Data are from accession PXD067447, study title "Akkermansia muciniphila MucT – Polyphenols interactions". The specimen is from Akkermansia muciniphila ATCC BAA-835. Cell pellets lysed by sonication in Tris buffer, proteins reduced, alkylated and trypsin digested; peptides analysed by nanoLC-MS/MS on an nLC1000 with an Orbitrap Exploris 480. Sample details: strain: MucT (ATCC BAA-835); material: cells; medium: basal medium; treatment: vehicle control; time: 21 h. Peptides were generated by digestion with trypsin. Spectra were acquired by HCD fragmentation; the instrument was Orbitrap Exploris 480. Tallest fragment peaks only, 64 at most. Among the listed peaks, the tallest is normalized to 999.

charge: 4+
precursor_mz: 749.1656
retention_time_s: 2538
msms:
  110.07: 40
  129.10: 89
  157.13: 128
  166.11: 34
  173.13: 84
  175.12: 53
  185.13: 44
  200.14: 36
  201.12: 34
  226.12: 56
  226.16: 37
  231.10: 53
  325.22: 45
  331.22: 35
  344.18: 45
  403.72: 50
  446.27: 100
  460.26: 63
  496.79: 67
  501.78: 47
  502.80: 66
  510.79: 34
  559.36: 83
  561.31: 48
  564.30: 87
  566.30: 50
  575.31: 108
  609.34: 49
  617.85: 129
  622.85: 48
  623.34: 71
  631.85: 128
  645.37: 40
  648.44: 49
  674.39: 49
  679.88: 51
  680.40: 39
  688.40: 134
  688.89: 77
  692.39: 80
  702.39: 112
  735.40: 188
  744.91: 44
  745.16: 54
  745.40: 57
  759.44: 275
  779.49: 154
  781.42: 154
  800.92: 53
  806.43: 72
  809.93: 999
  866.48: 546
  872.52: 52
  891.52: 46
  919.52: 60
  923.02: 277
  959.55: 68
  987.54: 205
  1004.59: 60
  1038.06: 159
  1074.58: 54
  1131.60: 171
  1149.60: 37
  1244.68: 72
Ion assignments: 166.11 -> y_2^2+ | 175.12 -> y_1 | 231.10 -> TE internal | 331.22 -> y_2 | 344.18 -> ITE internal | 403.72 -> b_6^2+ | 460.26 -> y_3 | 501.78 -> b_8-18^2+ | 510.79 -> b_8^2+ | 564.30 -> b_4 | 566.30 -> b_9-18^2+ | 575.31 -> b_9^2+ | 622.85 -> b_10-18^2+ | 623.34 -> b_10-18^2+ 13C | 631.85 -> b_10^2+ | 679.88 -> b_11-17^2+ | 688.40 -> b_11^2+ | 692.39 -> b_5 | 702.39 -> y_11^2+ | 744.91 -> prec-17^4+ | 745.16 -> prec-17^4+ 13C | 745.40 -> prec-17^4+ 13C2 | 781.42 -> y_13^2+ | 800.92 -> y_14-18^2+ | 806.43 -> b_6 | 809.93 -> y_14^2+ | 866.48 -> y_15^2+ | 891.52 -> a_7 | 919.52 -> b_7 | 923.02 -> y_16^2+ | 987.54 -> y_17^2+ | 1038.06 -> y_18^2+ | 1131.60 -> b_9-18 | 1149.60 -> b_9 | 1244.68 -> b_10-18
Candidates, best first:
- MRIYKNITELIGGTPLLELTNYERR 99%
Modifications: none
Molecular formula: C133H221N37O39S
Monoisotopic mass: 2992.6168 Da
Further peaks fit a co-eluting peptide: PKVPILMPQLGDSIAEATVLR (3+, m/z 750.10): 226.16 -> b_2 | 325.22 -> b_3 | 559.36 -> y_5 | 648.44 -> b_6 | 759.44 -> y_7 | 779.49 -> b_7 | 872.52 -> y_8 | 959.55 -> y_9 | 1004.59 -> b_9 | 1074.58 -> y_10